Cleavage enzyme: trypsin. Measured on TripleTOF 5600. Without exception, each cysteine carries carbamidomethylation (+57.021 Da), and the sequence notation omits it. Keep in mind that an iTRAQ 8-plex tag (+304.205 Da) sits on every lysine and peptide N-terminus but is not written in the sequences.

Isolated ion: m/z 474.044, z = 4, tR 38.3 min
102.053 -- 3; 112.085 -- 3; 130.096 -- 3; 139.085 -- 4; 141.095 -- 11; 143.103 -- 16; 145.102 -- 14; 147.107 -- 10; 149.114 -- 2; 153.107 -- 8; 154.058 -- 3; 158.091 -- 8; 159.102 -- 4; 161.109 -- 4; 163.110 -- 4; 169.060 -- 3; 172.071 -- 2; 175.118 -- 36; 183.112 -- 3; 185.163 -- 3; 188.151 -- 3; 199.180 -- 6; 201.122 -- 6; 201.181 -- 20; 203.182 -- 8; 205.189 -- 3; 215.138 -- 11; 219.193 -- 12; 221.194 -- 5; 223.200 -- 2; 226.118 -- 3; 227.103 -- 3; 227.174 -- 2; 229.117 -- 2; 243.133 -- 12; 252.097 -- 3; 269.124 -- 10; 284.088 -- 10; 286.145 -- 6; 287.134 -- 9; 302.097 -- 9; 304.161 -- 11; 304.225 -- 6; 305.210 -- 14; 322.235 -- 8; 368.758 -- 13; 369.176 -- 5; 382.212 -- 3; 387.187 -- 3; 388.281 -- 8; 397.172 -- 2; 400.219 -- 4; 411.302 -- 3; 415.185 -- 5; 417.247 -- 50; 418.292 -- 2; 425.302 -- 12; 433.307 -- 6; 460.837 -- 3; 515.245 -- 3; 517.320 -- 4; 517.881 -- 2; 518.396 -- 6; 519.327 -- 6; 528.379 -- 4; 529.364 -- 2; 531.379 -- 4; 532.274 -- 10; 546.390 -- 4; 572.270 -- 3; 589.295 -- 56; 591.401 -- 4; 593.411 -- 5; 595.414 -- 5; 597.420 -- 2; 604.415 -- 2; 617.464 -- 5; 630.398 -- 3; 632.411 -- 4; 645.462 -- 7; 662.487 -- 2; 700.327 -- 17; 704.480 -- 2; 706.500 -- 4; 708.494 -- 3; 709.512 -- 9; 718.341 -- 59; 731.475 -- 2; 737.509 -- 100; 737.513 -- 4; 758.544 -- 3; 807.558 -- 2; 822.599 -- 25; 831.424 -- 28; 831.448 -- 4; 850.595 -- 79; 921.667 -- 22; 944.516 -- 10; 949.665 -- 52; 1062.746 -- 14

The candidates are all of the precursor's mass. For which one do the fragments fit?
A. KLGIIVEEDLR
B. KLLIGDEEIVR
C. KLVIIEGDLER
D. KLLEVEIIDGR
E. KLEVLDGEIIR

Best fit: C
Matched b and y ions stand at 4 for A, 3 for B, 12 for C, 3 for D and 3 for E.

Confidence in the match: high, 99%
Annotated peaks: y1-NH3 158.091; y1 175.118; int II-CO 199.180; int DL-CO 201.122; int IE-CO 215.138; int II 227.174; int DL 229.117; int IE 243.133; int EGD-H2O 284.088; y5-H2O++ 286.145; y2-NH3 287.134; int EGD 302.097; y2 304.161; y3-NH3 400.219; int IEGD 415.185; y3 417.247; y4-NH3 515.245; y4 532.274; y5-NH3 572.270; y5 589.295; y6-H2O 700.327; a1 709.512; y6 718.341; b1 737.513; a2 822.599; y7 831.424; b2 850.595; a3 921.667; y8 944.516; b3 949.665; b4 1062.746